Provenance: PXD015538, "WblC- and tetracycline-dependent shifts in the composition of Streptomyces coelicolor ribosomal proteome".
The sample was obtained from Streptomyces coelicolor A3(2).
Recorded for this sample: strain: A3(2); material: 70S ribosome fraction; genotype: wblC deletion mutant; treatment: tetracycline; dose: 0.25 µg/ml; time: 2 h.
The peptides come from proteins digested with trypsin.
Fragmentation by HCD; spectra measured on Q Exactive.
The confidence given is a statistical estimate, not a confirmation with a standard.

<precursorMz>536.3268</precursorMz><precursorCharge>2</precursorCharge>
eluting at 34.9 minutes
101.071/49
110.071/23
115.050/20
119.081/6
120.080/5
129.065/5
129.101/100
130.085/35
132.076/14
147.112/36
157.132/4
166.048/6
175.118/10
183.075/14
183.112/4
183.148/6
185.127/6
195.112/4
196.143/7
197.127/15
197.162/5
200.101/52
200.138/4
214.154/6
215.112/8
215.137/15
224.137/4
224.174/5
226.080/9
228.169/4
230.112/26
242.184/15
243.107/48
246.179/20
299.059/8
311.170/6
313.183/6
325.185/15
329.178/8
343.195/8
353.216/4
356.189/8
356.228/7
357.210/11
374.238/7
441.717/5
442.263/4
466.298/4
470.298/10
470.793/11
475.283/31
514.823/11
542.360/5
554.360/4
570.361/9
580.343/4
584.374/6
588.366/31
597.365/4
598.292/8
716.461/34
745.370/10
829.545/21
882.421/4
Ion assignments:
m/z 147.112: y(1)
m/z 246.179: y(2)
m/z 374.238: y(3)
m/z 475.283: y(4)
m/z 588.366: y(5)
m/z 716.461: y(6)
m/z 829.545: y(7)
m/z 115.050: b(1)
m/z 243.107: b(2)
m/z 356.189: b(3)
m/z 597.365: b(5)
m/z 129.101: y(1)-H2O
m/z 130.085: y(1)-NH3
m/z 228.169: y(2)-H2O
m/z 356.228: y(3)-H2O
m/z 357.210: y(3)-NH3
m/z 570.361: y(5)-H2O
m/z 470.298: y(8)-H2O++
m/z 470.793: y(8)-NH3++
m/z 226.080: b(2)-NH3
m/z 580.343: b(5)-NH3
m/z 215.112: a(2)
m/z 311.170: internal TQV-H2O
m/z 325.185: internal ITQ-H2O
m/z 329.178: internal TQV
m/z 343.195: internal ITQ
m/z 442.263: internal ITQV
m/z 101.071: imm Q
Leading candidate: [+43.0058]-AQLKITQVK
Estimated probability: 0.90
Precursor error: -5.4 ppm; Bond coverage: 8 of 8; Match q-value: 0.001; Organism: Streptomyces coelicolor; Precursor neutral mass: 1070.639 Da; Order not fixed by the main ion series: none